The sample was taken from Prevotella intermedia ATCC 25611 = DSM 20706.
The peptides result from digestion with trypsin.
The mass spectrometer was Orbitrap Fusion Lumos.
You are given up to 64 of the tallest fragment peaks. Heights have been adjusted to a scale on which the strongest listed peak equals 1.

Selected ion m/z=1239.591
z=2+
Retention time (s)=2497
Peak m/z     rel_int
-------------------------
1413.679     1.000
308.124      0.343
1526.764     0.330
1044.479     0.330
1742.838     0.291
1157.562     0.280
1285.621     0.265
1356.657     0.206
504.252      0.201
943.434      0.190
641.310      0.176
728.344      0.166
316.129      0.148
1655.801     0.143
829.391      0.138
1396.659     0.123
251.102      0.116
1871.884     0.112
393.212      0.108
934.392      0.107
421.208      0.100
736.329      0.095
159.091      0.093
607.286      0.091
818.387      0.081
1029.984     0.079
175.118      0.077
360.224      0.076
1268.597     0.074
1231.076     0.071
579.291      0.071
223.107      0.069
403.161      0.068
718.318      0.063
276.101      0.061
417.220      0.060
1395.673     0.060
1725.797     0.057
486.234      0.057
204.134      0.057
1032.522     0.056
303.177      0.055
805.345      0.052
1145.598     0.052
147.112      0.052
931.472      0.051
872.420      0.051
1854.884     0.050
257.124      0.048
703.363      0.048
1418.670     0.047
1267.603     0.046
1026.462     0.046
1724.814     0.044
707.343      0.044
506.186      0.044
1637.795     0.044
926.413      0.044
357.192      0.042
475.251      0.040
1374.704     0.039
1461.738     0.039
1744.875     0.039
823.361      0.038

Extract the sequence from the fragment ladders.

A neutral mass of 2477.167 Da follows from the precursor at m/z 1239.591 with charge 2+.

The y ions, taken from the C-terminus, build up from water plus a proton (19.018):
y1 175.118: +156.100 = R
y2 303.177: +128.059 = Q
y3 417.220: +114.043 = N
y4 504.252: +87.032 = S
y5 641.310: +137.058 = H
y6 728.344: +87.034 = S
y7 829.391: +101.047 = T
y8 943.434: +114.043 = N
y9 1044.479: +101.045 = T
y10 1157.562: +113.083 = L/I
y11 1285.621: +128.059 = Q
y12 1356.657: +71.036 = A
y13 1413.679: +57.022 = G
y14 1526.764: +113.085 = L/I
y15 1655.801: +129.037 = E
y16 1742.838: +87.037 = S
y17 1871.884: +129.046 = E
From: last y ion; to: whole peptide (MH+); difference: 606.29 = a stretch that the mass alone does not identify

b ions: N-terminus first, starting mass one proton (1.007):
b2 251.102: +250.095 = a gap, perhaps S + Y
b3 308.124: +57.022 = G
b4 421.208: +113.084 = L/I
b5 607.286: +186.078 = W
b6 736.329: +129.043 = E
b7 823.361: +87.032 = S

Together the steps give [250.095 Da]GLWESELGAQLTNTSHSNQR, with each open stretch written as its mass. L is written for L/I.

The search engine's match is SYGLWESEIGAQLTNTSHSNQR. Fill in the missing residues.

SY weighs 250.095, for the gap of 250.095.
The peptide's calculated mass is 2477.157 Da.

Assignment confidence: 0.99
Marked peaks: {"immonium W": 159.091, "y1": 175.118, "a2": 223.107, "b2": 251.102, "internal-GAQ": 257.124, "y2": 303.177, "b3": 308.124, "internal-WE": 316.129, "internal-GLW": 357.192, "a4": 393.212, "internal-WES": 403.161, "y3": 417.220, "b4": 421.208, "internal-GLWE": 486.234, "y4": 504.252, "a5": 579.291, "b5": 607.286, "y5": 641.310, "y13^2": 707.343, "b6-H2O": 718.318, "y6": 728.344, "b6": 736.329, "b7-H2O": 805.345, "b7": 823.361, "y7": 829.391, "y8-NH3": 926.413, "b8-H2O": 934.392, "y8": 943.434, "y9-H2O": 1026.462, "y9": 1044.479, "y10": 1157.562, "precursor-NH3^2": 1231.076, "y11-H2O": 1267.603, "y11-NH3": 1268.597, "y11": 1285.621, "y12": 1356.657, "y13-H2O": 1395.673, "y13-NH3": 1396.659, "y13": 1413.679, "y14": 1526.764, "y15-H2O": 1637.795, "y15": 1655.801, "y16-H2O": 1724.814, "y16-NH3": 1725.797, "y16": 1742.838, "y17": 1871.884}
Probable co-eluting peptide: IIQQM(ox)QEESGATITIDEVDGVGK (2+, m/z 1239.11): y1 147.112, y2 204.134, y4 360.224, y5 475.251, y7 703.363, y8 818.387, y9 931.472, y10 1032.522, y11 1145.598, y14 1374.704, y15 1461.738